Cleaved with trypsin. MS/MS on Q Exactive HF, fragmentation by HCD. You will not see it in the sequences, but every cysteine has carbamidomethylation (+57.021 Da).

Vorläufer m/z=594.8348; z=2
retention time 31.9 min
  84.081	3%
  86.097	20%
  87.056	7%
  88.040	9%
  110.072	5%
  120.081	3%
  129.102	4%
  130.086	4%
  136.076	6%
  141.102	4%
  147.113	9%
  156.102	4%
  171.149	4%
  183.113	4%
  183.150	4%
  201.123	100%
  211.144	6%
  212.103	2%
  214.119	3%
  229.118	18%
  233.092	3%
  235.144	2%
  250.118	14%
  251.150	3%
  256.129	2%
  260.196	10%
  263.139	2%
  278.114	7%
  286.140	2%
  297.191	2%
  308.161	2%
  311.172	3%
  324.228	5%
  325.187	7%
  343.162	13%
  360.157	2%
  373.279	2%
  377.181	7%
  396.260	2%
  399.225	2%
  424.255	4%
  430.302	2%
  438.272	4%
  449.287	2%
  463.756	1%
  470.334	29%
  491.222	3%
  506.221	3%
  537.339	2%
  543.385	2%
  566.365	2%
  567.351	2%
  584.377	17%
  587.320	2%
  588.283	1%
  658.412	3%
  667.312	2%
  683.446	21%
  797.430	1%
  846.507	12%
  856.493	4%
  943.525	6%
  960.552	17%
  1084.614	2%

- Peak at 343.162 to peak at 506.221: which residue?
  Gap of 163.059 observed, consistent with residue mass 163.063 for tyrosine (Y).

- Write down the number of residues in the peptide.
  A total of 10 residues.

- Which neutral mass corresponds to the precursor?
  Subtract 1.00728 from the m/z and multiply the result by 2: 1187.655 Da.

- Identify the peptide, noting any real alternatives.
  DINYVNPIIK, probability 99%

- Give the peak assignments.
  Imm-K-17 = 84.081, Imm-L/I = 86.097, Imm-N = 87.056, a(1) = 88.040, y(1)-18 = 129.102, y(1)-17 = 130.086, Imm-Y = 136.076, y(1) = 147.113, internal PI-28 = 183.150, a(2) = 201.123, internal PI = 211.144, internal NP = 212.103, internal VN = 214.119, b(2) = 229.118, internal YV-28 = 235.144, internal NY-28 = 250.118, y(2) = 260.196, internal YV = 263.139, internal NY = 278.114, internal VNP = 311.172, internal PII = 324.228, internal NPI = 325.187, b(3) = 343.162, y(3) = 373.279, internal NYV = 377.181, internal VNPI = 424.255, internal NPII = 438.272, y(4) = 470.334, internal NYVN = 491.222, b(4) = 506.221, y(5)-17 = 567.351, y(5) = 584.377, y(6) = 683.446, y(7) = 846.507, y(8)-17 = 943.525, y(8) = 960.552